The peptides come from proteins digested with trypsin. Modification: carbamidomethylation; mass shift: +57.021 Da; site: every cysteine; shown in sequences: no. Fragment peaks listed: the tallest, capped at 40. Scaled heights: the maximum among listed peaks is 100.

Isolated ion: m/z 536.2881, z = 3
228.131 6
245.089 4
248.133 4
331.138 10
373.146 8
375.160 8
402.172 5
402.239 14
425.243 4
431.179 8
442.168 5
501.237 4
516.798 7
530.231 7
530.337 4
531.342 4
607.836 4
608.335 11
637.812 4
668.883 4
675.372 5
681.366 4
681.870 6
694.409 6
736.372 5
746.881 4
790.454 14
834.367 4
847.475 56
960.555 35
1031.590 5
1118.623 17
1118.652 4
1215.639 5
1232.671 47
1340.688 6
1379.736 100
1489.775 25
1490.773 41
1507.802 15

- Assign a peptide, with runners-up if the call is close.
  VQFNSAIGPYKGGLR 0.99

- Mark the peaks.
  402.24 → y4
530.34 → y5
790.45 → y7
847.48 → y8
960.56 → y9
1031.59 → y10
1118.62 → y11
1232.67 → y12
1379.74 → y13
1507.80 → y14
228.13 → b2
1215.64 → y12-NH3
607.84 → y12-H2O^2
608.34 → y12-NH3^2
681.37 → y13-H2O^2
681.87 → y13-NH3^2
1489.78 → y14-H2O
1490.77 → y14-NH3

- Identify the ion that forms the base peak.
  The signal at m/z 1379.736 corresponds to y13, namely the last 13 residues (FNSAIGPYKGGLR), charge 1+.

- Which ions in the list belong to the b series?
  b2.

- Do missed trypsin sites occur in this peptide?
  1 left uncut: after K11.